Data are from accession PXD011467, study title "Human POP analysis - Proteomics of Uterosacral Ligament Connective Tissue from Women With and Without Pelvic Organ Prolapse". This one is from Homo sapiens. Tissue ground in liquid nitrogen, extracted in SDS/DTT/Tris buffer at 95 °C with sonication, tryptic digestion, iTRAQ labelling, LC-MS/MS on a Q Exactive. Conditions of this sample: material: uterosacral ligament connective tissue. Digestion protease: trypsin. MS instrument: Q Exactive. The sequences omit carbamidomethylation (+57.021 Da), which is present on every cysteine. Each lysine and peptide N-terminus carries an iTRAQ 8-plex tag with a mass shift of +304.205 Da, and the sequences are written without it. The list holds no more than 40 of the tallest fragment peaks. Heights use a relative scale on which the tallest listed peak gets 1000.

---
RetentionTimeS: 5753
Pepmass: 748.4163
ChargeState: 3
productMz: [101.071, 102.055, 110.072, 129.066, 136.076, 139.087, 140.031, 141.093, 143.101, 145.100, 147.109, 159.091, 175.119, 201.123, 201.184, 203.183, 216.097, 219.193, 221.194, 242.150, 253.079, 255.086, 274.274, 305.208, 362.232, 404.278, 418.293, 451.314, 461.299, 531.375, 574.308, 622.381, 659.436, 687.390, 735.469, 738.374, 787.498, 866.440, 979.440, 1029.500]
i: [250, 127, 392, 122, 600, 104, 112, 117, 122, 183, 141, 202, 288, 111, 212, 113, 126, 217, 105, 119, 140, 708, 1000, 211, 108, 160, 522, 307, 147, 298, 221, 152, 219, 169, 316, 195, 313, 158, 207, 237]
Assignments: {"y1": 175.119, "y6": 738.374, "y7": 866.440, "y8": 1029.500, "b1": 418.293, "b2": 531.375, "b3": 659.436, "b4": 787.498, "immonium Q": 101.071, "immonium E": 102.055, "immonium Y": 136.076}
Rank 1: LLQQVSQIYQSIEFSR
Estimated confidence: secure
Modifications: only the fixed ones
Elemental formula: C94[13C]7H163N26[15N]O30
Calculated mass: 2242.2264 Da
Precursor error: +0.3 ppm
Cleavages seen: 8 of 15
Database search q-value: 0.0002
Taxon: Homo sapiens
Order not shown by the fragments: V5-I8, S11-S15